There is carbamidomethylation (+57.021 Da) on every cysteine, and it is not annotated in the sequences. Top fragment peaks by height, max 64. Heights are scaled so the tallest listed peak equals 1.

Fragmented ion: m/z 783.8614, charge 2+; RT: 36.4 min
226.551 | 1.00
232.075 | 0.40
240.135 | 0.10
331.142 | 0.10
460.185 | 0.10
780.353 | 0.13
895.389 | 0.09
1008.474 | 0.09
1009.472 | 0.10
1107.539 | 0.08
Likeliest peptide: ACVEVIDNDGVM[Oxidation]TK
Est. probability: 0.90
Modifications: oxidation on M12
Mass error: +1.1 ppm
Share of listed intensity explained: 50%
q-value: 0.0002
Protein: Isocitrate dehydrogenase [NADP] (FOMPIDRAFT_1022528, S8EIW0)
Explained peaks: 232.08 is b2 | 780.35 is y7 | 1009.47 is y9 iso1 | 331.14 is b3 | 460.19 is b4 | 895.39 is y8 | 1008.47 is y9 | 1107.54 is y10

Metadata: Sample origin: Fomitopsis pinicola. Peptides were generated by digestion with trypsin. The experiment used Orbitrap Exploris 480 as its mass spectrometer.